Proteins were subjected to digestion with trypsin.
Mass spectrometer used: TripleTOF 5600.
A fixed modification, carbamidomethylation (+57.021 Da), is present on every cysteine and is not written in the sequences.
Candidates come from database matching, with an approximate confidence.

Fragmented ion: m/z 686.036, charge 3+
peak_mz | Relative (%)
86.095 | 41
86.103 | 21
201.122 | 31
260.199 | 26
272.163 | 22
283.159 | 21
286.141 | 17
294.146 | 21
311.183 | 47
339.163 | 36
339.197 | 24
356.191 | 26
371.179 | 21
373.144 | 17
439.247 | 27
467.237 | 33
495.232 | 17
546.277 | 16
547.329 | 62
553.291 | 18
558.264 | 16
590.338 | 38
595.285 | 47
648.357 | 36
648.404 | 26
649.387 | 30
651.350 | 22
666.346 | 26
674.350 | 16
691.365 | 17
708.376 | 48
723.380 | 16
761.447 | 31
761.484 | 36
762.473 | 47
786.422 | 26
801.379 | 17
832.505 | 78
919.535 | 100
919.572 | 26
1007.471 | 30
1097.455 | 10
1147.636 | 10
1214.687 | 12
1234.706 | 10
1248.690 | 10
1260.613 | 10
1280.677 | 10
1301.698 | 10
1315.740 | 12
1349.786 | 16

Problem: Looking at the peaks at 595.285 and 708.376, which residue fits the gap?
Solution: The interval measures 113.091 and matches leucine or isoleucine (L/I), residue mass 113.084.

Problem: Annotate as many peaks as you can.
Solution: y8 919.54 | y7 832.51 | y4 547.33 | b6 708.38 | b5 595.29 | imm. L/I 86.10 | b3 339.16 | b4 467.24 | y6 761.45 | y2 260.20 | y14-H2O^2 786.42 | y12-NH3^2 666.35 | internal ISA 272.16 | y10 1147.64

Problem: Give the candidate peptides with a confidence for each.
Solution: [Gln->pyro-Glu]-QNLQQLNSDISAITTWLK (99%)

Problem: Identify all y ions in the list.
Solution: y2, y4, y6, y7, y8 and y10.

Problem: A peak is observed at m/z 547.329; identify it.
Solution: At m/z 547.329 the ion is y4, which denotes the last 4 residues (TWLK), charge 1+.

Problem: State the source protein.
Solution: Nesprin-2 (SYNE2, Q8WXH0), residues 6551 to 6568.

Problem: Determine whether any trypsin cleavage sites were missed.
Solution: No site was missed.